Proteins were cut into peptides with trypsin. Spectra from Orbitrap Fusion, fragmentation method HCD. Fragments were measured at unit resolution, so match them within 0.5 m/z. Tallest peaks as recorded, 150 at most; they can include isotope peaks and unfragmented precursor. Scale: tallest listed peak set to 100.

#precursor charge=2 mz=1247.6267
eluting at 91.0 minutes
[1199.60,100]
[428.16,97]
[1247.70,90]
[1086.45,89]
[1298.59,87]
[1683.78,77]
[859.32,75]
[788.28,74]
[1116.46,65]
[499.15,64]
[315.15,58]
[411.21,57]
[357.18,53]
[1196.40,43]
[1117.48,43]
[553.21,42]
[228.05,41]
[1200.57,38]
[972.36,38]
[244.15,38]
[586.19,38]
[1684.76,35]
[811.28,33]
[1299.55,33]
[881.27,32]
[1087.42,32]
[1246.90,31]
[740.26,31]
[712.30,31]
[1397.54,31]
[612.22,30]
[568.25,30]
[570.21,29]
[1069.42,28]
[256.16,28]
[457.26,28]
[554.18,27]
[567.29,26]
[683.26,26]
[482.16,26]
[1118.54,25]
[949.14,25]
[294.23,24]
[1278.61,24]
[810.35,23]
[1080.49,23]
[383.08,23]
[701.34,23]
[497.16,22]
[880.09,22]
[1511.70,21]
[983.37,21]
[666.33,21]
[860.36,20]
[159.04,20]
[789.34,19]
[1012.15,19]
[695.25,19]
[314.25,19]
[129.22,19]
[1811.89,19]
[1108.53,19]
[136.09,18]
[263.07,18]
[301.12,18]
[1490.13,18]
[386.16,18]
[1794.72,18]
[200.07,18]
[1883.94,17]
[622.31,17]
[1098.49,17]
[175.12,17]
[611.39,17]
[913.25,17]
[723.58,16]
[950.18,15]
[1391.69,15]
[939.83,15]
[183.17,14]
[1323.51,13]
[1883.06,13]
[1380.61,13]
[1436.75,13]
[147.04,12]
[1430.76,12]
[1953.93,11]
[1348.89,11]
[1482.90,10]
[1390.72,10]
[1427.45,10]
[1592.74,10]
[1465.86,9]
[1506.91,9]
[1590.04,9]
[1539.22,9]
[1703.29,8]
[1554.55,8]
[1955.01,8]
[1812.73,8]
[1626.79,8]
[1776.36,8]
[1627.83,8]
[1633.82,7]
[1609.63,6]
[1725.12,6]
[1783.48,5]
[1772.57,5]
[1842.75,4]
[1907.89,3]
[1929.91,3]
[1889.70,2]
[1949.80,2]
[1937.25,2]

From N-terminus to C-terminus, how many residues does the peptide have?
Its length is 23 residues.

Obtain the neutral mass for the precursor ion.
With 1.00728 as the proton mass, (m/z − 1.00728) × 2 = 2493.239 Da.

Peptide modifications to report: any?
No, nothing to report.

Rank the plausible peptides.
1. LNEALAAQGDNVVINLASDEYFK, very high

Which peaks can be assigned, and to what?
y1 147.04; y2 294.23; y3 457.26; y4 586.19; y5 701.34; y6 788.28; y7 859.32; y8 972.36; y9 1086.45; y10 1199.60; y11 1298.59; y12 1397.54; y13 1511.70; y14 1626.79; y15 1683.78; y16 1811.89; y18 1953.93; b2 228.05; b3 357.18; b4 428.16; b6 612.22; b7 683.26; b8 811.28; b10 983.37; b12 1196.40; y4-H2O 568.25; y12-NH3 1380.61; y14-NH3 1609.63; b4-NH3 411.21; b7-NH3 666.33; b11-NH3 1080.49; b13-NH3 1278.61; b14-H2O 1390.72; b14-NH3 1391.69; a2 200.07; immonium Y 136.09; y6 13C 789.34; y7 13C 860.36; y9 13C 1087.42; y10 13C 1200.57; y11 13C 1299.55; y14 13C 1627.83; y15 13C 1684.76; y16 13C 1812.73; y18 13C 1955.01

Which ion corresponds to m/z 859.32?
Ion y7 is the peak at m/z 859.32: the last 7 residues (ASDEYFK), charge 1+.

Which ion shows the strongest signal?
The signal at m/z 1199.60 is annotated y10: the last 10 residues (INLASDEYFK), charge 1+.